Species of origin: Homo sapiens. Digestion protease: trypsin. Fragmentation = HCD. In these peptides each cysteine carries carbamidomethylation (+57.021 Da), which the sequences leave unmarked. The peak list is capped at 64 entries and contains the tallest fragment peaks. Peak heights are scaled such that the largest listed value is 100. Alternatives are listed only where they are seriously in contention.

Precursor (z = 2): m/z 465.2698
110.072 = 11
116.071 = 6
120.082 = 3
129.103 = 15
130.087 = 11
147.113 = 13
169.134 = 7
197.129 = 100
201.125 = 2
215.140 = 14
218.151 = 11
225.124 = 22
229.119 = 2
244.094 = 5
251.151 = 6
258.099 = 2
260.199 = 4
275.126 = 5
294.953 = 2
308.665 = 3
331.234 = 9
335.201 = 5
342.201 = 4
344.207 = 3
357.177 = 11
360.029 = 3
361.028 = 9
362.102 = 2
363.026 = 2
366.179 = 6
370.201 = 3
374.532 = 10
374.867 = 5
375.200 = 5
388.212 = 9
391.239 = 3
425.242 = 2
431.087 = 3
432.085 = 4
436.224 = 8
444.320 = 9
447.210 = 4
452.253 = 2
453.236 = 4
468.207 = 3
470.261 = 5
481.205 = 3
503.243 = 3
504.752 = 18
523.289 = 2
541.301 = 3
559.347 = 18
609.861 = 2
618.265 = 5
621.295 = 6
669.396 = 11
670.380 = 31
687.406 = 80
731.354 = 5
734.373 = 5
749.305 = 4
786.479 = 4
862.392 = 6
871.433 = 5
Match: [Acetyl]-TVQDLLAK (almost certain)
Mods: acetylation on the N-terminus
Bonds covered: 7 of 7
Residues the ladder does not order: none
Ion assignments: 147.113 y(1) | 218.151 y(2) | 331.234 y(3) | 444.320 y(4) | 559.347 y(5) | 687.406 y(6) | 344.207 y(6)++ | 786.479 y(7) | 129.103 y(1)-H2O | 130.087 y(1)-NH3 | 201.125 y(2)-NH3 | 669.396 y(6)-H2O | 670.380 y(6)-NH3 | 335.201 y(6)-H2O++ | 225.124 b(2)-H2O | 468.207 b(4)-H2O | 116.071 a(1) | 215.140 a(2) | 229.119 DL internal | 244.094 QD internal | 342.201 DLL internal | 357.177 QDL internal | 470.261 QDLL internal